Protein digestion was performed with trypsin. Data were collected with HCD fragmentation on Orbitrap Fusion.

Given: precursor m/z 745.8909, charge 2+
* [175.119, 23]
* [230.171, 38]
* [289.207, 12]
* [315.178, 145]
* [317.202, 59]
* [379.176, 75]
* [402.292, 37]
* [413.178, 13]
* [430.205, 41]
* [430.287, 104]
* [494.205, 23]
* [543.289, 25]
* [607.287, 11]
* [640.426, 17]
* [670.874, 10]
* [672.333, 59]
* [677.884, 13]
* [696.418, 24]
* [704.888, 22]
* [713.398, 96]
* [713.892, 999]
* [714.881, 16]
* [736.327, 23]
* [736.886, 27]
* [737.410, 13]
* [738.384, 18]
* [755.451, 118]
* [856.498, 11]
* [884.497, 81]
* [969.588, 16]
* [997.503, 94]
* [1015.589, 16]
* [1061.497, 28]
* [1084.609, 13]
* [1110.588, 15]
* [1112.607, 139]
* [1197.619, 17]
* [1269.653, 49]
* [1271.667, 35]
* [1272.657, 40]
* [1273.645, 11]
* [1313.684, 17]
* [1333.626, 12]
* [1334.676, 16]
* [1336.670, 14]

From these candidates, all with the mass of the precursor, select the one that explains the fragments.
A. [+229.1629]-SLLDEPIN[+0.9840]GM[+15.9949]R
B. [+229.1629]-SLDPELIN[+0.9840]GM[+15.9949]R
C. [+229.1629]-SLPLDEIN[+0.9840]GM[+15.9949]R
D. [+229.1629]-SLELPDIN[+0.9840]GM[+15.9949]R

C fits best. Matches among the b and y ions: 9 for A, 9 for B, 12 for C and 9 for D.

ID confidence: 0.99
Assigned peaks: y1 (175.119); whole tag (230.171); a1 (289.207); y3-64 (315.178); b1 (317.202); y3 (379.176); a2 (402.292); y4-64 (430.205); b2 (430.287); y4 (494.205); y5-64 (543.289); y5 (607.287); b4 (640.426); y6-64 (672.333); p-64^2 (713.892); y6 (736.327); p-18^2 (736.886); b5 (755.451); a6 (856.498); b6 (884.497); y9 (1061.497); a8 (1084.609); b8 (1112.607)